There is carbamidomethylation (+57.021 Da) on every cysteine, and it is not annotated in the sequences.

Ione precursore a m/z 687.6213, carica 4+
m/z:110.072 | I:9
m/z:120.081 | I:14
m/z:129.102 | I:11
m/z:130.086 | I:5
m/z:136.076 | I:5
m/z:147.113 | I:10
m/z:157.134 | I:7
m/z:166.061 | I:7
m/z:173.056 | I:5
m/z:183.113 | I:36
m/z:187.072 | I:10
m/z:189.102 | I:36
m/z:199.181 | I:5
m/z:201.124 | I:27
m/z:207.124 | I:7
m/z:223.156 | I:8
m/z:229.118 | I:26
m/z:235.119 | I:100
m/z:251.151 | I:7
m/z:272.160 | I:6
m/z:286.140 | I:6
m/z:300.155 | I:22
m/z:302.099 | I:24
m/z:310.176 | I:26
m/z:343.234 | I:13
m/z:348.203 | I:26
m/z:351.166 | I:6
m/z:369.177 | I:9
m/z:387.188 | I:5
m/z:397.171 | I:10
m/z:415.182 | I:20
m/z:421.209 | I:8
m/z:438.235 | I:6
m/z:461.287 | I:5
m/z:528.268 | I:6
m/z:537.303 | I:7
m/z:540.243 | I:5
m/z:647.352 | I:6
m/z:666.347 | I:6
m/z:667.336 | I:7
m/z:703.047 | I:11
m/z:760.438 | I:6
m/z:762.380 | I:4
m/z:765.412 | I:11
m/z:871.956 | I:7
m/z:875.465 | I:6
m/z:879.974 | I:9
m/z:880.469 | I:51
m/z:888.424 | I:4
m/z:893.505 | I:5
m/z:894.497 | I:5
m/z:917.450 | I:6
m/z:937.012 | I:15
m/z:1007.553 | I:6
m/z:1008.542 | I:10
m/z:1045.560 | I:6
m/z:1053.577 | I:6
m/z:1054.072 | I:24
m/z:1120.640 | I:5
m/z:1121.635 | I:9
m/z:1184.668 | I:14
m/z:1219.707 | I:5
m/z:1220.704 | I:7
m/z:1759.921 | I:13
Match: LDGEIIPHIPAN[Deamidated]QEVLNKVEVQYK [0.60]; LDGEIIPHIPANQ[Deamidated]EVLNKVEVQYK [0.35]
Species: Homo sapiens; Neutral mass: 2746.456 Da
Explained peaks (first sequence): y1 = 147.11, y2 = 310.18, y3 = 438.24, y4 = 537.30, y5 = 666.35, y6 = 765.41, y7 = 893.51, y8 = 1007.55, y9 = 1120.64, y10 = 1219.71, y15 = 1759.92, y15++ = 880.47, y16++ = 937.01, y18++ = 1054.07, y18+++ = 703.05, b2 = 229.12, b3 = 286.14, b4 = 415.18, b5 = 528.27, b8 = 875.47, y1-H2O = 129.10, y1-NH3 = 130.09, y3-NH3 = 421.21, y15-NH3++ = 871.96, y18-NH3++ = 1045.56, b4-H2O = 397.17, a2 = 201.12, a4 = 387.19, internal DG = 173.06, internal GE = 187.07, internal PH-CO = 207.12, internal HI-CO = 223.16, internal PH = 235.12, internal HI = 251.15, internal GEI = 300.16, internal DGE = 302.10, internal IPH = 348.20, internal IIPH = 461.29, H immonium = 110.07, Y immonium = 136.08

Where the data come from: Derived from Homo sapiens. Proteins were cut into peptides with trypsin. How were the ions fragmented? By HCD.